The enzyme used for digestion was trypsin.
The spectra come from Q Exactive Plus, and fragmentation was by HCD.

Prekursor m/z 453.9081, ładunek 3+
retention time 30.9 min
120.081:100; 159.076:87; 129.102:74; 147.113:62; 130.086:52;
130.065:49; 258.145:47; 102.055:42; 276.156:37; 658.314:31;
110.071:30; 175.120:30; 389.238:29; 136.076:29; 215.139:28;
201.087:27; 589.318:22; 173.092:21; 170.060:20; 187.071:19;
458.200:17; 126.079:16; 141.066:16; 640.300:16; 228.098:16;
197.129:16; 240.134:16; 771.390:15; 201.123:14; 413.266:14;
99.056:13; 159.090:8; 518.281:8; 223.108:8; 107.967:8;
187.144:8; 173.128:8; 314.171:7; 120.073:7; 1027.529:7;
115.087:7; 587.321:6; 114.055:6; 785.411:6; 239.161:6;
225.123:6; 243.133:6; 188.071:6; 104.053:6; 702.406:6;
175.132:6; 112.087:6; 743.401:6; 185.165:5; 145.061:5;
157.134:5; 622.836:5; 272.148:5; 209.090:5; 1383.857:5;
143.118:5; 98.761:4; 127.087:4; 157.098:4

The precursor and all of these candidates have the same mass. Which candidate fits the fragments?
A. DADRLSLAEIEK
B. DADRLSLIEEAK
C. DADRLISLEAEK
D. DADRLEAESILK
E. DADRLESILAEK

Candidate A.

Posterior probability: 99%
Matched peaks:
102.055,imm. E
112.087,imm. R-NH3
129.102,y1-H2O+
130.086,y1-NH3+
147.113,y1+
159.076,a2+
187.071,b2+
258.145,y2-H2O+
276.156,y2+
314.171,internal LAE
389.238,y3+
458.200,b4+
518.281,y4+
587.321,y10++
589.318,y5+
622.836,y11++
640.300,b6-H2O+
658.314,b6+
702.406,y6+
743.401,a7+
771.390,b7+